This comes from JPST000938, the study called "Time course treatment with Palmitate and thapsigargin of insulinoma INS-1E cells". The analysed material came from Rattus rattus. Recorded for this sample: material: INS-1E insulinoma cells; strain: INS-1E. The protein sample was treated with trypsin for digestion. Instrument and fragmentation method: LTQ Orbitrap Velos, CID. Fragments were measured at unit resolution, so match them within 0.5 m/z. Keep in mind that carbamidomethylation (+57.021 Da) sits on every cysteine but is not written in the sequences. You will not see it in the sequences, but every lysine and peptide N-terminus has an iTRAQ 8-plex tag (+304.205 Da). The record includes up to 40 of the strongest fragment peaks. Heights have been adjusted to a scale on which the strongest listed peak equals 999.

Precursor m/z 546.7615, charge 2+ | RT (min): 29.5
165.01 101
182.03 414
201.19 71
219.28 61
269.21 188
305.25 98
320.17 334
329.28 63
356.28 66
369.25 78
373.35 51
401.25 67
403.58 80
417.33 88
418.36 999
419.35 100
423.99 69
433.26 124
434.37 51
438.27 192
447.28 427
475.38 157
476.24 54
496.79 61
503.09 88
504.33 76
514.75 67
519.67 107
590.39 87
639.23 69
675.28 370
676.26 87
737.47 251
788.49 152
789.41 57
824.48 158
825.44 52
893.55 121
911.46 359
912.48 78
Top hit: LGDM(ox)SSY
Chance of being right: 0.99
Matched intensity: 66%; Cleavages seen: 6 of 6; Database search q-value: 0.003; Protein: Tumor protein D54 (Tpd52l2, Q6PCT3); Location: 155-161; Precursor neutral mass: 1091.508 Da; Specificity: one end was not made by the enzyme
Explained peaks:
165.01 101 ?
182.03 414 y1
201.19 71 ?
219.28 61 ?
269.21 188 y2
305.25 98 ?
320.17 334 ?
329.28 63 ?
356.28 66 y3
369.25 78 ?
373.35 51 ?
401.25 67 ?
403.58 80 ?
417.33 88 ?
418.36 999 b1
419.35 100 b1 M+1
423.99 69 ?
433.26 124 ?
434.37 51 ?
438.27 192 ?
447.28 427 a2
475.38 157 b2
476.24 54 b2 M+1
496.79 61 ?
503.09 88 y4
504.33 76 ?
514.75 67 ?
519.67 107 ?
590.39 87 b3
639.23 69 ?
675.28 370 y6
676.26 87 y6 M+1
737.47 251 b4
788.49 152 ?
789.41 57 ?
824.48 158 b5
825.44 52 b5 M+1
893.55 121 b6-H2O
911.46 359 b6
912.48 78 b6 M+1